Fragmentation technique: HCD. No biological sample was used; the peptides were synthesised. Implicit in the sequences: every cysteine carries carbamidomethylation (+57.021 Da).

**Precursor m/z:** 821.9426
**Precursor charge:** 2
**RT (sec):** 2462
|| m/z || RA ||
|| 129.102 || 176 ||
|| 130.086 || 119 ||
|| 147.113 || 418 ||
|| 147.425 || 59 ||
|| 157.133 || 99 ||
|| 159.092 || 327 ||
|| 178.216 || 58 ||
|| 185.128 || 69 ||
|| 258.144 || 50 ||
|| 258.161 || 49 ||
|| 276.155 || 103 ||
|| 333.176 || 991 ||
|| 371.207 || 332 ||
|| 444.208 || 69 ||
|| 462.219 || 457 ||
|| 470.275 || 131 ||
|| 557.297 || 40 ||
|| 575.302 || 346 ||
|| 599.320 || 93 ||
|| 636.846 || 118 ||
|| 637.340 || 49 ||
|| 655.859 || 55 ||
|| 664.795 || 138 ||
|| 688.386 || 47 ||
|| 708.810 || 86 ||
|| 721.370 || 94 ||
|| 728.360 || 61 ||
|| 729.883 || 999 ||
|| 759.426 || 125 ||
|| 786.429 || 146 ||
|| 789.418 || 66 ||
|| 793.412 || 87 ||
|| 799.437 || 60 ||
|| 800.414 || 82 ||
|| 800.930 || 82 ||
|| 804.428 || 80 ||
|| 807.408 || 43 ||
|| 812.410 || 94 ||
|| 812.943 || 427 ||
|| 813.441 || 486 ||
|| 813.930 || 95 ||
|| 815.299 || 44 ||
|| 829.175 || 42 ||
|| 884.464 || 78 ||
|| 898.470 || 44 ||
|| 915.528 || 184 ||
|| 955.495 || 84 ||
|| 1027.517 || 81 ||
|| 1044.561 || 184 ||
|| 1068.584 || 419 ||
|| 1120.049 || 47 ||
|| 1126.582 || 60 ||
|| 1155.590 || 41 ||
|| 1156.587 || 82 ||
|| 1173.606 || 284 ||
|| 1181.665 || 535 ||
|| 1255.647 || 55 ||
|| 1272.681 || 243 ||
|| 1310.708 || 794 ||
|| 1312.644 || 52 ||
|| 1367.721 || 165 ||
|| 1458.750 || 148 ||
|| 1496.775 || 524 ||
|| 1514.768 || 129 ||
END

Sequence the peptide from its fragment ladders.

The neutral mass is 1641.871 Da for the 2+ precursor at m/z 821.9426.

y-ion ladder, read starting at the C-terminus, from H2O plus a proton (19.018):
y1 147.113: +128.095 = K
y2 276.155: +129.042 = E
y3 333.176: +57.021 = G
y4 462.219: +129.043 = E
y5 575.302: +113.083 = L/I
y6 688.386: +113.084 = L/I
y7 759.426: +71.040 = A
y8 915.528: +156.102 = R
y9 1044.561: +129.033 = E
y10 1173.606: +129.045 = E
y11 1272.681: +99.075 = V
y12 1458.750: +186.069 = W
Step from the final y ion to the whole peptide (MH+): 184.13 = a gap that may be A + L/I (this step gives no order)

b series read N-terminus first; origin at a proton (1.007):
b2 185.128: +184.121 = a gap that may be A + L/I (this step gives no order)
b3 371.207: +186.079 = W
b4 470.275: +99.068 = V
b5 599.320: +129.045 = E
b6 728.360: +129.040 = E
b7 884.464: +156.104 = R
b8 955.495: +71.031 = A
b9 1068.584: +113.089 = L/I
b10 1181.665: +113.081 = L/I
b11 1310.708: +129.043 = E
b12 1367.721: +57.013 = G
b13 1496.775: +129.054 = E
Mass difference, last b ion to MH+ minus H2O: 128.09 = K

Combined: [184.121]WVEERALLEGEK. These steps give only the mass of each gap. Leu and Ile weigh the same, so both are written L.

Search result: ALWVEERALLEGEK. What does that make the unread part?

The gap of 184.121 is AL, calculated 184.121.
The whole peptide comes to 1641.873 Da, against 1641.871 measured.

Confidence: almost certain
What each peak is:
y1 +K 147.11
y2 +E 276.16
y3 +G 333.18
y4 +E 462.22
y5 +L 575.30
y6 +L 688.39
y7 +A 759.43
y8 +R 915.53
y9 +E 1044.56
y10 +E 1173.61
y11 +V 1272.68
y11++ 636.85
y12 +W 1458.75
y12++ 729.88
y13++ +L 786.43
b2 +AL 185.13
b3 +W 371.21
b4 +V 470.28
b5 +E 599.32
b6 +E 728.36
b7 +R 884.46
b8 +A 955.50
b9 +L 1068.58
b10 +L 1181.67
b11 +E 1310.71
b11++ 655.86
b12 +G 1367.72
b13 +E 1496.78
y1-H2O 129.10
y1-NH3 130.09
y2-H2O 258.14
y4-H2O 444.21
y5-H2O 557.30
y10-H2O 1155.59
y10-NH3 1156.59
y11-NH3 1255.65
y12-NH3++ 721.37
a2 157.13
p-H2O++ 812.94
imm. W 159.09
p-H2O++ isotope 813.44